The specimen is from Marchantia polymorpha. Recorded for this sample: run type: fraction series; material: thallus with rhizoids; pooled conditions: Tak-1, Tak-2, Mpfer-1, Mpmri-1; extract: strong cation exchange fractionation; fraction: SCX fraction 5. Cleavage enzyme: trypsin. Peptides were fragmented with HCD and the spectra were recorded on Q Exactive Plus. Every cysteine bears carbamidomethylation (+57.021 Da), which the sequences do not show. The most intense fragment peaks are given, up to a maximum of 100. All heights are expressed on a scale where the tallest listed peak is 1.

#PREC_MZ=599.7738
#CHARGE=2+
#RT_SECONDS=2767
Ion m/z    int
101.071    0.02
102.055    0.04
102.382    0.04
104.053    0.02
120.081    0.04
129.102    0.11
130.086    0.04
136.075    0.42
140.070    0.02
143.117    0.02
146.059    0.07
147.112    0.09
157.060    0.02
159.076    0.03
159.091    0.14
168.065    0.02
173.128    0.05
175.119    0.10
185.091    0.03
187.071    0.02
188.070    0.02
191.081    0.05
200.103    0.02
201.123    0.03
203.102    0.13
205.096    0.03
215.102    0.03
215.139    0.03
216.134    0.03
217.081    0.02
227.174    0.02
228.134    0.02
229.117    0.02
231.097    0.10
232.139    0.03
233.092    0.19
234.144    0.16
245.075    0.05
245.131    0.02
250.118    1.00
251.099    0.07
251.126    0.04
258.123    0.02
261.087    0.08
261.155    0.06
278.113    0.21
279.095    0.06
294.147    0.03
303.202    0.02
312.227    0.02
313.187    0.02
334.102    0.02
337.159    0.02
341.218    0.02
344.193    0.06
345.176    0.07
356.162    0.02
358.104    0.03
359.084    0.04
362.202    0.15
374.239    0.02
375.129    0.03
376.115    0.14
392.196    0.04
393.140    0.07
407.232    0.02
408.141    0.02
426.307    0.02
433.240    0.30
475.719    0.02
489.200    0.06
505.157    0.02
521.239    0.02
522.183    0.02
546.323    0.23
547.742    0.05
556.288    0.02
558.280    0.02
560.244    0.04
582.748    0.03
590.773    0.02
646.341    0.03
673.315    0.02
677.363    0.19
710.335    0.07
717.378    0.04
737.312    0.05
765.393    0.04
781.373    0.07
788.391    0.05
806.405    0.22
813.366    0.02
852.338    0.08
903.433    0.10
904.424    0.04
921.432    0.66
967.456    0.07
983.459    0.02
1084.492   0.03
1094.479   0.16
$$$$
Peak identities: y1 +K = 147.112; y2 +S = 234.144; y3 +Q = 362.202; y4 +A = 433.240; y5 +L = 546.323; y6 +M = 677.363; y7 +E = 806.405; y8 +D = 921.432; y9 +Y = 1084.492; b2 +NY = 278.113; b3 +D = 393.140; b4 +E = 522.183; y1-H2O = 129.102; y1-NH3 = 130.086; y2-H2O = 216.134; y3-H2O = 344.193; y3-NH3 = 345.176; y7-H2O = 788.391; b2-NH3 = 261.087; b3-H2O = 375.129; b3-NH3 = 376.115; b4-NH3 = 505.157; a2 = 250.118; parent-H2O^2+ = 590.773; internal-AQ = 200.103; internal-DE-CO = 217.081; internal-DE = 245.075; internal-ML = 245.131; internal-YD = 279.095; internal-LAQ = 313.187; internal-YDE = 408.141; internal-DEML = 489.200; immonium Q = 101.071; immonium E = 102.055; immonium M = 104.053; immonium Y = 136.075
Candidate sequences:
1. NYDEMLAQSK (prob. 99%)
Modified residues: none
Calculated monoisotopic mass: 1197.5336 Da
Error: -0.5 ppm
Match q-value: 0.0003
Species: Marchantia polymorpha
Neutral mass: 1197.533 Da
Residues whose order the peaks leave open: none